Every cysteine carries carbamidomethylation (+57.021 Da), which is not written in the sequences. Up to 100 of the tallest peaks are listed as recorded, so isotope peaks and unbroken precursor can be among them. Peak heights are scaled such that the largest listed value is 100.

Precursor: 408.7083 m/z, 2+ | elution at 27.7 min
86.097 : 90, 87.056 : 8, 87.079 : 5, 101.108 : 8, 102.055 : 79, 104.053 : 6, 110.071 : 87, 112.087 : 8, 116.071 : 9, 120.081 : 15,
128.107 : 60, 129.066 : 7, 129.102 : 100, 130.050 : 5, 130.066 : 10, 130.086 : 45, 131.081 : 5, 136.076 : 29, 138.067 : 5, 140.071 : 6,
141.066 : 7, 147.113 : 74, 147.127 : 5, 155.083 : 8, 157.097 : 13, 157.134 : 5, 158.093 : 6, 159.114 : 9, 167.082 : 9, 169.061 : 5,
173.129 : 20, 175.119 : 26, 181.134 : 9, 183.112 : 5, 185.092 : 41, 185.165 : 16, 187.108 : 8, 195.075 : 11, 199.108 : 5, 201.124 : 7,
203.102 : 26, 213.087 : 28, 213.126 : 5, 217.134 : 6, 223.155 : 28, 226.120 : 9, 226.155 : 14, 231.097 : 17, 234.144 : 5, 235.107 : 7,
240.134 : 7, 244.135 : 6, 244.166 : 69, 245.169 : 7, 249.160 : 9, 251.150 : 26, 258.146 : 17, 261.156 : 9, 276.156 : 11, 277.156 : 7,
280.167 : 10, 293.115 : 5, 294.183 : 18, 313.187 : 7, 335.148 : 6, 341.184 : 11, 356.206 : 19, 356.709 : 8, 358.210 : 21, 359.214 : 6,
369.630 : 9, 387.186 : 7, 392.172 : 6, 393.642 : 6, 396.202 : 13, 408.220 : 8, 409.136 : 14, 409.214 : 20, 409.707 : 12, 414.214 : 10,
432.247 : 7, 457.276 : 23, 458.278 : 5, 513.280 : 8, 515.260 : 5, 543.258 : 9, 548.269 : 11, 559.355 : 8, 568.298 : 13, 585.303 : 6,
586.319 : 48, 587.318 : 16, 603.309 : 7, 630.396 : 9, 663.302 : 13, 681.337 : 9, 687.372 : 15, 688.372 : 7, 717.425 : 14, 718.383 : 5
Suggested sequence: [Acetyl]-STEVNPK
How sure: high
Other contenders: none
Mods: acetylation on the N-terminus
Monoisotopic mass: 815.4025 Da
Precursor error: -0.6 ppm
Bond coverage: 6 of 6
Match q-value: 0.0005
Observed mass: 815.402 Da
Order taken from the database: none
Labelled peaks:
y(1)	147.113
y(2)	244.166
y(3)	358.210
y(4)	457.276
y(5)	586.319
y(6)	687.372
b(1)	130.050
b(2)	231.097
y(1)-H2O	129.102
y(1)-NH3	130.086
y(2)-H2O	226.155
y(3)-NH3	341.184
b(2)-H2O	213.087
a(1)	102.055
a(2)	203.102
N immonium	87.056
K immonium	101.108
y(2) iso1	245.169
y(3) iso1	359.214
y(4) iso1	458.278
y(5) iso1	587.318
y(6) iso1	688.372

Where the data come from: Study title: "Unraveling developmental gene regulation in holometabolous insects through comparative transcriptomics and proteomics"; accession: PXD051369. The sample under study is from Bombyx mori. Recorded for this sample: material: whole animal; time: egg, freshly laid (white); stage: egg. Proteins were digested with trypsin. Instrument used: Orbitrap Exploris 480. Fragmentation used: HCD.